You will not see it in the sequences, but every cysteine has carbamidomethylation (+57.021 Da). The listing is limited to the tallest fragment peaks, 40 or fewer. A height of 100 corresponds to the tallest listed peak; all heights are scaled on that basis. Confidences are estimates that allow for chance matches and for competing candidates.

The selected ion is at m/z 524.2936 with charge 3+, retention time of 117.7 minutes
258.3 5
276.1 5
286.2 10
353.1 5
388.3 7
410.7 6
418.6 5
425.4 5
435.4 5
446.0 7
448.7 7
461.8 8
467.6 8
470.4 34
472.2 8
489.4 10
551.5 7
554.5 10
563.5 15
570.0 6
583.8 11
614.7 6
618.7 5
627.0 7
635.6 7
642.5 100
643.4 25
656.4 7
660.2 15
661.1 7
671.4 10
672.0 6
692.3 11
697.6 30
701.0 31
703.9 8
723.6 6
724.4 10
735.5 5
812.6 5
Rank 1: AVFQANQDNLPILK (99%)
PTMs: none; Chemical formula: C71H115N19O21; Bond coverage: 6 of 13
Peak annotations:
  470.4 y4
  489.4 a5
  551.5 b10^2
  554.5 y10-H2O^2
  563.5 y10^2
  656.4 b12^2
  697.6 y6
  701.0 y12^2
  812.6 y7

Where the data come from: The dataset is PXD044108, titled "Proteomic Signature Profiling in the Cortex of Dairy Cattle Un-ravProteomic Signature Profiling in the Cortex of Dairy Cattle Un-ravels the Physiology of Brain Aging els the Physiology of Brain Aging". The sample comes from Bos taurus. The digestion used trypsin. Note that the data were acquired on LTQ Orbitrap with CID fragmentation. Low-resolution MS/MS; allow 0.5 m/z on fragment masses.